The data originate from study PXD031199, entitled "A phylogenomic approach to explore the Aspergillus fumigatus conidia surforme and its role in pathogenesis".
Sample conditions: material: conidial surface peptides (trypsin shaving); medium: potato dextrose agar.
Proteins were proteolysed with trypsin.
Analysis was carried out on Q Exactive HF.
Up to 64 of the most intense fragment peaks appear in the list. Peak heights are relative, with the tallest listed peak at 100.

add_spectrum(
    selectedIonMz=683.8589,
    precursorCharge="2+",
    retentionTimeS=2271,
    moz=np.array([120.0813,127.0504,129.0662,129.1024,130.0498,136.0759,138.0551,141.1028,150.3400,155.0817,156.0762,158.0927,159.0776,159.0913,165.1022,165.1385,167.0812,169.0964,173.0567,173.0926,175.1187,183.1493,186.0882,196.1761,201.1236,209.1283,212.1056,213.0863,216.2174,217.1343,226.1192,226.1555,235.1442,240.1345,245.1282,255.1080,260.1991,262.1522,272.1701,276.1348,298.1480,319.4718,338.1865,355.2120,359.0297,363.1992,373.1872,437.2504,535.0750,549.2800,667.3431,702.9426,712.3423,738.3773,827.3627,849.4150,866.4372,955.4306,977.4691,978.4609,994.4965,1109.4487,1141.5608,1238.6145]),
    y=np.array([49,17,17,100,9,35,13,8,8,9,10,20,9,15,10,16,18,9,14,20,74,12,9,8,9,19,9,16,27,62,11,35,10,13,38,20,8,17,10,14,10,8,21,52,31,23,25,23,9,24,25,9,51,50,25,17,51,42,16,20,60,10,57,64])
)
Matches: {"KPFQQATEYVR": "secure"}
Mods: none | Elemental formula: C62H95N17O18 | Calculated monoisotopic mass: 1365.7041 Da | Precursor error: -0.6 ppm | Share of listed intensity explained: 52% | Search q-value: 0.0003 | Precursor neutral mass: 1365.703 Da | Termini: one end was not made by the enzyme
Identified fragments: {"175.1187": "y1+", "437.2504": "y3+", "667.3431": "y5+", "738.3773": "y6+", "866.4372": "y7+", "994.4965": "y8+", "1141.5608": "y9+", "1238.6145": "y10+", "226.1555": "b2+", "158.0927": "y1-NH3+", "849.4150": "y7-NH3+", "977.4691": "y8-NH3+", "209.1283": "b2-NH3+", "355.2120": "b3-H2O+", "155.0817": "internal AT-H2O", "173.0926": "internal AT", "217.1343": "internal PF-CO", "245.1282": "internal PF", "276.1348": "internal FQ", "373.1872": "internal PFQ", "120.0813": "immonium F", "136.0759": "immonium Y"}